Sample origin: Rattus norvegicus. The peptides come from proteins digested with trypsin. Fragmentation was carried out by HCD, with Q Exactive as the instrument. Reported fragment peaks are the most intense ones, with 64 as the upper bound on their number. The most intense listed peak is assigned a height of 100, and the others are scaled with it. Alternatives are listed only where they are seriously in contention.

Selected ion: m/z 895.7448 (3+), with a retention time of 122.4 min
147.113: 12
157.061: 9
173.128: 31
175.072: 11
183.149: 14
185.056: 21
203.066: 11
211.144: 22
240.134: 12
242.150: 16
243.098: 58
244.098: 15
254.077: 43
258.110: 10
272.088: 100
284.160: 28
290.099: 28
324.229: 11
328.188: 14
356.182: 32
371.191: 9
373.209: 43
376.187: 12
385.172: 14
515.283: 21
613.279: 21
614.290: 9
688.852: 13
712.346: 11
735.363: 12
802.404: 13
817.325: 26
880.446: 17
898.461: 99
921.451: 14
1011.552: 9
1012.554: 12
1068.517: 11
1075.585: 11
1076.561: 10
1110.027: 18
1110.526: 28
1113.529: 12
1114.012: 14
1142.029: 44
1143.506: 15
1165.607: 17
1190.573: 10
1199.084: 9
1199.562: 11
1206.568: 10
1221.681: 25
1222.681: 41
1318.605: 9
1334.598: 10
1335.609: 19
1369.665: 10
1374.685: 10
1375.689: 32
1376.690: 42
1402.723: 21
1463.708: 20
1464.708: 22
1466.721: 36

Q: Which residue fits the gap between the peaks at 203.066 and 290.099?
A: The two peaks differ by 87.033; this matches serine (S), residue mass 87.032.

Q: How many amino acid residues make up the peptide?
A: Residues: 24.

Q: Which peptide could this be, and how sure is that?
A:
1. DSSLGGDYMGVHPMGLFWSM(ox)KPEK, very high

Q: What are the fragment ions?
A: 147.11: y1; 175.07: a2; 185.06: b2-H2O; 203.07: b2; 242.15: y4-H2O++; 272.09: b3-H2O; 290.10: b3; 356.18: y3-NH3; 373.21: y3; 385.17: b4-H2O; 735.36: y6; 802.40: y13++; 880.45: y15++; 921.45: y7; 1068.52: y8; 1110.03: y20-CH4SO++; 1110.53: y20-CH4SO++ isotope; 1113.53: y19++; 1142.03: y20++; 1369.67: y11; 1402.72: y12-CH4SO; 1466.72: y12

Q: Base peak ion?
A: m/z 272.088 is assigned as b3-H2O, that is, the first 3 residues (DSS), charge 1+ after loss of water.

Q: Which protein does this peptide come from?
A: Bile acid-CoA:amino acid N-acyltransferase (Baat, Q63276), residues 63 to 86.

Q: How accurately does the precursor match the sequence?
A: Theoretical m/z = 895.7430, thus error = +2.0 ppm.